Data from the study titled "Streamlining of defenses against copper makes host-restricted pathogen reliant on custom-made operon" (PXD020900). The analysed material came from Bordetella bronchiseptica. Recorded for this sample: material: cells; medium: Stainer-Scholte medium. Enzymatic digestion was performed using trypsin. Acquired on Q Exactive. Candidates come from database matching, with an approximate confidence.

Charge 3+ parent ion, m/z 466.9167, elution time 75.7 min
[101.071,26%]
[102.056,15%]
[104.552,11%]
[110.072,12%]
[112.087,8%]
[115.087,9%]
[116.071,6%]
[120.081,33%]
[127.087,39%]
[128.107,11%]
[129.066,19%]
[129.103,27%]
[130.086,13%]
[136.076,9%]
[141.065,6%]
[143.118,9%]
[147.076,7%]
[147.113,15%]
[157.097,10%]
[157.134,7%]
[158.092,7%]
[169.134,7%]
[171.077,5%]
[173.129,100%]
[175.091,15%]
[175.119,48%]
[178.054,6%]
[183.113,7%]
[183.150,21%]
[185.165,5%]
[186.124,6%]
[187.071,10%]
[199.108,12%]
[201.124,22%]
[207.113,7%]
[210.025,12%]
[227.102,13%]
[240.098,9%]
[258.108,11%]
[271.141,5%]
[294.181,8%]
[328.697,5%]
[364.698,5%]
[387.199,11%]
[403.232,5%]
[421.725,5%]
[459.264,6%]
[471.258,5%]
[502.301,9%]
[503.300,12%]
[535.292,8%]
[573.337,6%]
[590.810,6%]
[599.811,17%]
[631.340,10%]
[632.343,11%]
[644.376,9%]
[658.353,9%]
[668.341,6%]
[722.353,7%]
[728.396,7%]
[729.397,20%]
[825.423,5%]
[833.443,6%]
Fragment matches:
  175.119 y1
  387.199 y3
  328.697 y5(2+)
  421.725 y7(2+)
  471.258 y8(2+)
  535.292 y9(2+)
  599.811 y10(2+)
  201.124 b2
  158.092 y1-17
  825.423 y7-17
  590.810 y10-18(2+)
  183.113 b2-18
  173.129 a2
  101.071 imm Q
  102.056 imm E
  112.087 imm R-17
Putative peptide: TVEQVGELRPDR
Estimated confidence: 99%
Other contenders: none close
Modified residues: none | Precursor mass error: +1.4 ppm | Bond coverage: 7 of 11 | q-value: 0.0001 | Source protein: Coproporphyrinogen-III oxidase (hemN, A0ABR4RCJ9) | Position in protein: 259-270 | Species: Bordetella bronchiseptica | Neutral mass: 1397.728 Da | Order not fixed by the main ion series: T1-V2, G6-E7, L8-R9, P10-D11
Probable second peptide in the scan: AMPEVVER (2+), giving y3 403.232, y4 502.301, y5 631.340, y6 728.396